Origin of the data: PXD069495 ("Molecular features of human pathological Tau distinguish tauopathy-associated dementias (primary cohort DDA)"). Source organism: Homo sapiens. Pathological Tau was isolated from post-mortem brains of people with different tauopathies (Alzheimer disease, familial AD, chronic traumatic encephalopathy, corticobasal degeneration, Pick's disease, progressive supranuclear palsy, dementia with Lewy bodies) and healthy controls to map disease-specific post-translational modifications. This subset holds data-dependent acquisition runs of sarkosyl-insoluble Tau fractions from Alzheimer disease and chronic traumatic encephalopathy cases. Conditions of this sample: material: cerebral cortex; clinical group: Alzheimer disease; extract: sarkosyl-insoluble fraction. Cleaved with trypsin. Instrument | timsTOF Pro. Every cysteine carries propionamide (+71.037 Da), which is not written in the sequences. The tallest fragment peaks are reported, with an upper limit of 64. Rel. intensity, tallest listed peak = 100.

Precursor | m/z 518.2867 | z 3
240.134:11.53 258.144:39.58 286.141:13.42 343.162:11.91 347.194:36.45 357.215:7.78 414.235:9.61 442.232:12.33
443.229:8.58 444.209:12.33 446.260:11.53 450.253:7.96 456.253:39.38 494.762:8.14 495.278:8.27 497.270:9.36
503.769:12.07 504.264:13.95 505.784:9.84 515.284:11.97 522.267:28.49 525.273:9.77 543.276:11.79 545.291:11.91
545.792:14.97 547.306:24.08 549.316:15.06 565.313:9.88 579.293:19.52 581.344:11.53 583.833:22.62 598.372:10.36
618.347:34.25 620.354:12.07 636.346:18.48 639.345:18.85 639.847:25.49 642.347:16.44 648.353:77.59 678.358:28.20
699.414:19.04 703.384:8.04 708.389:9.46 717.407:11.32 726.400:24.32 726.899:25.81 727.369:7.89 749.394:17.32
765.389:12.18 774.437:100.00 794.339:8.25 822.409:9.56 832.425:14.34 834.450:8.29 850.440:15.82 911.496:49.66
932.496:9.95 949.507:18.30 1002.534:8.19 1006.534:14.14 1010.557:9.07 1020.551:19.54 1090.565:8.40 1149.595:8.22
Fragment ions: 347.194: y3 | 446.260: y4 | 547.306: y5 | 618.347: y6 | 717.407: y7 | 774.437: y8 | 911.496: y9 | 456.253: y9++ | 1010.557: y10 | 505.784: y10++ | 583.833: y12++ | 648.353: y13++ | 726.400: y14++ | 258.144: b2 | 444.209: b4 | 543.276: b5 | 642.347: b6 | 1006.534: b10 | 503.769: b10++ | 639.345: b13++ | 699.414: y7-H2O | 497.270: y10-NH3++ | 639.847: y13-NH3++ | 240.134: b2-H2O | 525.273: b5-H2O | 494.762: b10-H2O++ | 1090.565: b11-NH3 | 545.291: b11-H2O++ | 515.284: a5 | 286.141: internal K(+27.99)E | 343.162: internal K(+27.99)EG | 442.232: internal K(+27.99)EGV | 545.792: b11-H2O++ iso1 | 726.899: y14++ iso1
Best candidate: TK(+27.99)EGVVHGVATVAEK (confidence 0.50); else (+27.99)-TKEGVVHGVATVAEK (confidence 0.25); else T(+27.99)KEGVVHGVATVAEK (confidence 0.15)
These differ only in where the modification sits.